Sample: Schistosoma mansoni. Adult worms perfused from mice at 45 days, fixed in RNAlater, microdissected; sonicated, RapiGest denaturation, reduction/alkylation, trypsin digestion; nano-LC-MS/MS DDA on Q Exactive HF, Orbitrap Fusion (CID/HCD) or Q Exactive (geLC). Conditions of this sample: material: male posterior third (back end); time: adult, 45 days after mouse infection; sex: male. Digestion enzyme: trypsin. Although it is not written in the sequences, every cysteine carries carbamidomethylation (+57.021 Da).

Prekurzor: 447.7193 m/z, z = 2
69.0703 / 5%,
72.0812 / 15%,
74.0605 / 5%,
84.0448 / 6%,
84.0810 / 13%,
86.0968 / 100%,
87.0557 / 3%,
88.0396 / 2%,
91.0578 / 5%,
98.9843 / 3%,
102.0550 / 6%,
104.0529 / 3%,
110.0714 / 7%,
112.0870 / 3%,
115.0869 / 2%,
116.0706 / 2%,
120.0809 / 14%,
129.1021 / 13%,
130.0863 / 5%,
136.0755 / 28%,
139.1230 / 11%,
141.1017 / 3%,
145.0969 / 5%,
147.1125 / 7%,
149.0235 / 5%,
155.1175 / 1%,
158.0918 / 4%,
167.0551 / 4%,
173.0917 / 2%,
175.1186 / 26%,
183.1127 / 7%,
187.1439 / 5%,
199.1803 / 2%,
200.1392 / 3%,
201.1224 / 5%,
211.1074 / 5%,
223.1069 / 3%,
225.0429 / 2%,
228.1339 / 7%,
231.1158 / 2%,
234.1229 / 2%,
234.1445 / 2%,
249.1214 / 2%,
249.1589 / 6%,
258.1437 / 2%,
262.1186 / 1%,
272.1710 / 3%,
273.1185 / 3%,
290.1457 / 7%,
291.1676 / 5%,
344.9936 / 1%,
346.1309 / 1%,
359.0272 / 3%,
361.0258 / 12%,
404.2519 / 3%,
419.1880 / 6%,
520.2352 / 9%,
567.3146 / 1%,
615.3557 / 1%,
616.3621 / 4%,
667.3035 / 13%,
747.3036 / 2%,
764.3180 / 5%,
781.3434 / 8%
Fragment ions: 74.0605 = immonium T; 84.0448 = immonium E-H2O; 86.0968 = immonium L/I; 87.0557 = immonium N; 88.0396 = immonium D; 102.0550 = immonium E; 112.0870 = immonium R-NH3; 120.0809 = immonium F; 158.0918 = y1-NH3; 175.1186 = y1; 200.1392 = a2; 211.1074 = b2-NH3; 228.1339 = b2; 234.1229 = internal NF-CO; 249.1214 = internal FT; 262.1186 = internal NF; 273.1185 = y2-NH3; 290.1457 = y2; 419.1880 = y3; 520.2352 = y4; 667.3035 = y5; 764.3180 = y6-NH3; 781.3434 = y6
Possible identities:
1. INFTEDR 0.99
Formula: C38H59N11O14
Theoretical neutral mass: 893.4243 Da
Precursor error: -0.3 ppm
Share of listed intensity explained: 53%
Cleavages seen: 6 of 6
Protein match: Glucose-6-phosphate isomerase (G4VPH5)
Location: 82-88
Order not fixed by the main ion series: none